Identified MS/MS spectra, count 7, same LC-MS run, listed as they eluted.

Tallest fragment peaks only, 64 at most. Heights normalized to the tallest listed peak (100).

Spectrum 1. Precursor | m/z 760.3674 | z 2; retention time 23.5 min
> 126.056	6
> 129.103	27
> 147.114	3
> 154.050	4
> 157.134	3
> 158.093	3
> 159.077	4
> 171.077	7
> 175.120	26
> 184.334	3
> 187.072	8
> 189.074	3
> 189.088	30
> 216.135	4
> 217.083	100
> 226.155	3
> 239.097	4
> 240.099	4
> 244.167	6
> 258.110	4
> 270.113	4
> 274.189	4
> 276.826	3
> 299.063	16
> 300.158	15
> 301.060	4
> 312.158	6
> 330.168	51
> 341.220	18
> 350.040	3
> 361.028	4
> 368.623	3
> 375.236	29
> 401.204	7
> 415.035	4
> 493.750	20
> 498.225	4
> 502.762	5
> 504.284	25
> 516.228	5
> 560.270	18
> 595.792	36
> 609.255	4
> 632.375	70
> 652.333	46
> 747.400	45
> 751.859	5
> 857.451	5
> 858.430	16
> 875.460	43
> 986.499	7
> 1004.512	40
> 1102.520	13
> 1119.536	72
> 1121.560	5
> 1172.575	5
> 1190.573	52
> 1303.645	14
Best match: SELADEQDKETVR (99%)
Fragment matches: y1-NH3 at 158.093, int(AD-CO) at 159.077, y1 at 175.120, int(AD) at 187.072, a2 at 189.088, b2 at 217.083, int(EQ-H2O) at 240.099, int(EQ) at 258.110, y2 at 274.189, int(LAD) at 300.158, b3-H2O at 312.158, b3 at 330.168, y3 at 375.236, b4 at 401.204, y8-H2O(2+) at 493.750, b5-H2O at 498.225, y8(2+) at 502.762, y4 at 504.284, b5 at 516.228, y9(2+) at 560.270, y10(2+) at 595.792, y5 at 632.375, y11(2+) at 652.333, y6 at 747.400, prec-NH3(2+) at 751.859, y7-H2O at 857.451, y7-NH3 at 858.430, y7 at 875.460, y8-H2O at 986.499, y8 at 1004.512, y9-NH3 at 1102.520, y9 at 1119.536, y10-H2O at 1172.575, y10 at 1190.573, y11 at 1303.645

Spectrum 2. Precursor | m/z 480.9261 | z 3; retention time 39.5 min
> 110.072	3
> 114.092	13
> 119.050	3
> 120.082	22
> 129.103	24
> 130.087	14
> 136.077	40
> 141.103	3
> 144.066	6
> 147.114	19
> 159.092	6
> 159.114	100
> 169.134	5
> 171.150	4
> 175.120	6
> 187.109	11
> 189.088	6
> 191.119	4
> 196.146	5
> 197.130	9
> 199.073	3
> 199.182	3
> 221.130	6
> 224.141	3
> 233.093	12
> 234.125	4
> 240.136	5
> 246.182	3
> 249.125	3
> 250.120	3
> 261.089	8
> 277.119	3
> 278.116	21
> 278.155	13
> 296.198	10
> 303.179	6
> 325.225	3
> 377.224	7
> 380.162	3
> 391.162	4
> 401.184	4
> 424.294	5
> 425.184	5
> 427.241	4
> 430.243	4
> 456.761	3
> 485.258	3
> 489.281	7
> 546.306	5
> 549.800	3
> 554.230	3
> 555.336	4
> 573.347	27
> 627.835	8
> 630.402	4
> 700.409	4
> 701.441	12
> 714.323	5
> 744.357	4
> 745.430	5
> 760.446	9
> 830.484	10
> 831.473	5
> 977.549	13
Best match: SVYNFEKPVVMK (99%)
Fragment matches: Imm-F at 120.082, y1-H2O at 129.103, y1-NH3 at 130.087, Imm-Y at 136.077, y1 at 147.114, a2 at 159.114, int(PV-CO) at 169.134, b2 at 187.109, int(PV) at 197.130, int(FE-CO) at 249.125, int(YN-CO) at 250.120, int(FE) at 277.119, int(YN) at 278.116, y2 at 278.155, int(PVV) at 296.198, int(KPV) at 325.225, y3 at 377.224, int(NFE) at 391.162, int(KPVV) at 424.294, int(YNF) at 425.184, int(PVVM) at 427.241, y8(2+) at 489.281, y9(2+) at 546.306, int(YNFE) at 554.230, y5 at 573.347, y10(2+) at 627.835, y6 at 701.441, y7 at 830.484, y8 at 977.549

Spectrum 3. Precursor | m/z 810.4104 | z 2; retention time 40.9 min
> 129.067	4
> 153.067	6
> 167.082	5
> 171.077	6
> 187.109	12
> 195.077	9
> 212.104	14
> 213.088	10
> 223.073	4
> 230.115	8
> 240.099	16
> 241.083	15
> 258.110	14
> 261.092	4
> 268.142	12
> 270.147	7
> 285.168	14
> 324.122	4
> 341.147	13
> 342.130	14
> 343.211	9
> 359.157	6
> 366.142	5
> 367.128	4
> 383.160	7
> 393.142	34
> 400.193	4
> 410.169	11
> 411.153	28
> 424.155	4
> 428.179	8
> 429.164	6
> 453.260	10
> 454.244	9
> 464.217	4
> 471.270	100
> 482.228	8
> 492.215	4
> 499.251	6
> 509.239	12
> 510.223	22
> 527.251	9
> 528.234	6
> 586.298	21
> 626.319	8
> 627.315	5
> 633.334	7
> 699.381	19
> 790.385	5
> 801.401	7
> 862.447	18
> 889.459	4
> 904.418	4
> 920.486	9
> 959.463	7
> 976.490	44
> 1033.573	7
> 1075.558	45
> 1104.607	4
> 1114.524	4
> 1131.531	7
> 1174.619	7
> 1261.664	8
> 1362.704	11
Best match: QETSVVNYIDQRPA (99%)
Fragment matches: y2 at 187.109, a2 at 230.115, b2-H2O at 240.099, b2-NH3 at 241.083, b2 at 258.110, int(QR) at 285.168, b3-H2O at 341.147, b3-NH3 at 342.130, y3 at 343.211, b3 at 359.157, int(DQR) at 400.193, b4-H2O at 428.179, b4-NH3 at 429.164, y4-H2O at 453.260, y4-NH3 at 454.244, y4 at 471.270, b5-H2O at 527.251, b5-NH3 at 528.234, y5 at 586.298, b6-H2O at 626.319, y6 at 699.381, prec-H2O(2+) at 801.401, y7 at 862.447, y8-NH3 at 959.463, y8 at 976.490, y9 at 1075.558, b10-H2O at 1131.531, y10 at 1174.619, y11 at 1261.664, y12 at 1362.704

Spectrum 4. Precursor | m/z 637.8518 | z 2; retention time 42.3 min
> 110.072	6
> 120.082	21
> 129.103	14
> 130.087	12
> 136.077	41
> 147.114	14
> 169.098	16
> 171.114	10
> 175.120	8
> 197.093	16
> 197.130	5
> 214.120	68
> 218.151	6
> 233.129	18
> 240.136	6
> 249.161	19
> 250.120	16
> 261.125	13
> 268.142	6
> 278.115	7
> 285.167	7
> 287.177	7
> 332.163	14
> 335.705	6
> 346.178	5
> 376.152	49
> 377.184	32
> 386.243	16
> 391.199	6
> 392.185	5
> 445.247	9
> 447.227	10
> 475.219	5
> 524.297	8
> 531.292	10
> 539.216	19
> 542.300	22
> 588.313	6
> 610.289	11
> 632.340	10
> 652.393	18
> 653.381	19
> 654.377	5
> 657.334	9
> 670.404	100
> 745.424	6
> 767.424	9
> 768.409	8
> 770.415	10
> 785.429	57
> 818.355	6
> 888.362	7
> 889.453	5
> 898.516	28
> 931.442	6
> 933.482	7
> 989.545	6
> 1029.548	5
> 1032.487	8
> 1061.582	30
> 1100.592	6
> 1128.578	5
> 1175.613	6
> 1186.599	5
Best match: VNYIDQRPAAK (99%)
Fragment matches: y1-H2O at 129.103, y1-NH3 at 130.087, Imm-Y at 136.077, y1 at 147.114, int(PA) at 169.098, b2-NH3 at 197.093, b2 at 214.120, y2 at 218.151, int(PAA) at 240.136, int(NY-CO) at 250.120, int(NY) at 278.115, int(QR) at 285.167, y6(2+) at 335.705, b3 at 377.184, y4 at 386.243, int(NYI) at 391.199, int(YID) at 392.185, y9(2+) at 531.292, y10(2+) at 588.313, y6-NH3 at 653.381, y6 at 670.404, y7-H2O at 767.424, y7-NH3 at 768.409, y7 at 785.429, b7 at 889.453, y8 at 898.516, y9 at 1061.582, a10 at 1100.592, b10 at 1128.578, y10 at 1175.613

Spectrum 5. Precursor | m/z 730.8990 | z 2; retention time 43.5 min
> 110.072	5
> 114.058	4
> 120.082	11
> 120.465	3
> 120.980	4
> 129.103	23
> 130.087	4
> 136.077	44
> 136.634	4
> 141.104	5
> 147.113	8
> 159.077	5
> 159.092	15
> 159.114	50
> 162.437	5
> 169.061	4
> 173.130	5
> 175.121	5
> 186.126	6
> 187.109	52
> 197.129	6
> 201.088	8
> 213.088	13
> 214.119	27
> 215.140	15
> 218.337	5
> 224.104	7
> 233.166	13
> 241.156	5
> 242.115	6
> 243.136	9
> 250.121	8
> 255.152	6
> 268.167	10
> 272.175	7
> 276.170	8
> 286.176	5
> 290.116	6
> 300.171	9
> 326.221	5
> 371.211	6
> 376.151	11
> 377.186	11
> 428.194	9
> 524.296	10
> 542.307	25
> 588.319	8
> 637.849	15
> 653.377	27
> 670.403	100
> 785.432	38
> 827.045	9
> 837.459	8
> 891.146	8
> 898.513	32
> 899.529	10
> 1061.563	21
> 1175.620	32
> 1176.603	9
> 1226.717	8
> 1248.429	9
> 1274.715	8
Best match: SVVNYIDQRPAAK (99%)
Fragment matches: y1-H2O at 129.103, y1-NH3 at 130.087, Imm-Y at 136.077, y1 at 147.113, a2 at 159.114, int(VN-CO) at 186.126, b2 at 187.109, int(VN) at 214.119, b3-H2O at 268.167, b3 at 286.176, int(VNY) at 377.186, y10(2+) at 588.319, y11(2+) at 637.849, y6-NH3 at 653.377, y6 at 670.403, y7 at 785.432, y8 at 898.513, y10 at 1175.620

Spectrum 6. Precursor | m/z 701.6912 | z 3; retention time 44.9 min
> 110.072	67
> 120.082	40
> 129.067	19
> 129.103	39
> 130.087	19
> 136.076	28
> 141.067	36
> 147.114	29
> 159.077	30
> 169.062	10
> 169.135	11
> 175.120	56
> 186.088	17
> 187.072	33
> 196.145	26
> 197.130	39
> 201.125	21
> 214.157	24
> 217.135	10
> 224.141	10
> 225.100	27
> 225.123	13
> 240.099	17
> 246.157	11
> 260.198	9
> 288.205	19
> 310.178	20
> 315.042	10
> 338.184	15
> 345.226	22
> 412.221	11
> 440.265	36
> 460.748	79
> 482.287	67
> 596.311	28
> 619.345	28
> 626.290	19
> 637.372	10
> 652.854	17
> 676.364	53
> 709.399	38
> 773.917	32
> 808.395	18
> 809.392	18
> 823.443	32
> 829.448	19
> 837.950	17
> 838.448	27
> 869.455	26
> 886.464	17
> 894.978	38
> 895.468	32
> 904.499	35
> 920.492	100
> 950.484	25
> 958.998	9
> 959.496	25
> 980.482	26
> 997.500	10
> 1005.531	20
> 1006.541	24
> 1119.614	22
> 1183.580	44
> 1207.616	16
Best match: GEQNQELIRDPFGHHVAR (99%)
Fragment matches: Imm-H at 110.072, Imm-F at 120.082, a2 at 159.077, b2-H2O at 169.062, y1 at 175.120, b2 at 187.072, y2 at 246.157, y5(2+) at 310.178, y3 at 345.226, y7(2+) at 412.221, y8(2+) at 460.748, y4 at 482.287, y10(2+) at 596.311, y5 at 619.345, y11(2+) at 652.854, y6 at 676.364, y12(2+) at 709.399, y13(2+) at 773.917, y7 at 823.443, y14-NH3(2+) at 829.448, y14(2+) at 837.950, y14(2+)+i at 838.448, y15-NH3(2+) at 886.464, y15(2+) at 894.978, y8 at 920.492, y16-NH3(2+) at 950.484, y16(2+) at 958.998, b10 at 1183.580

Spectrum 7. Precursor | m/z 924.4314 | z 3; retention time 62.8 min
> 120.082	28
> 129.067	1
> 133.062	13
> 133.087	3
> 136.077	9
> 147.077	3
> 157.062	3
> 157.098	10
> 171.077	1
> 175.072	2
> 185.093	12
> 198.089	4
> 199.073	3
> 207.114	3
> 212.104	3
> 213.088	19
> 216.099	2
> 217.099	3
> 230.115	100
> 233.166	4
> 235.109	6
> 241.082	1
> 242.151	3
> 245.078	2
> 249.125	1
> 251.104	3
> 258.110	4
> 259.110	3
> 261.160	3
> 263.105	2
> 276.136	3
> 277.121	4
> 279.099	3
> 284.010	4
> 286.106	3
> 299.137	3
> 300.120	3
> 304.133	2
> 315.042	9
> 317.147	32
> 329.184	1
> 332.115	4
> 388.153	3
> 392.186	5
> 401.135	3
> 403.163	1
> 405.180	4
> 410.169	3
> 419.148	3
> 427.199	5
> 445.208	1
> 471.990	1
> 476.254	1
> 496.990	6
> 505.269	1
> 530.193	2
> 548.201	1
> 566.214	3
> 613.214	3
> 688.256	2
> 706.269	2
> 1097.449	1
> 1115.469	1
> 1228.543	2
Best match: SSEDFSAIDYLLFSSFQEFLQSPN (90%)
Fragment matches: Imm-F at 120.082, y1 at 133.062, Imm-Y at 136.077, a2 at 147.077, b2-H2O at 157.062, int(SP-CO) at 157.098, b2 at 175.072, int(SP) at 185.093, int(QS-H2O) at 198.089, int(FS-CO) at 207.114, y2-H2O at 212.104, y2-NH3 at 213.088, int(QS) at 216.099, int(FS-H2O) at 217.099, y2 at 230.115, int(LF-CO) at 233.166, int(FS) at 235.109, int(LQ) at 242.151, int(ED) at 245.078, int(EF-CO) at 249.125, int(DY-CO) at 251.104, int(QE) at 258.110, int(EF-H2O) at 259.110, int(LF) at 261.160, int(DF) at 263.105, int(FQ) at 276.136, int(EF) at 277.121, int(DY) at 279.099, b3-H2O at 286.106, y3-H2O at 299.137, y3-NH3 at 300.120, y3 at 317.147, int(LQS) at 329.184, int(IDY) at 392.186, b4-H2O at 401.135, int(FQE) at 405.180, b4 at 419.148, y4-H2O at 427.199, y4 at 445.208, int(FLQS) at 476.254, int(IDYL) at 505.269, b5-H2O at 548.201, b5 at 566.214, b7-H2O at 706.269, b10-H2O at 1097.449, b10 at 1115.469, b11 at 1228.543

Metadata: The specimen is from Homo sapiens. Method used for fragmentation: HCD.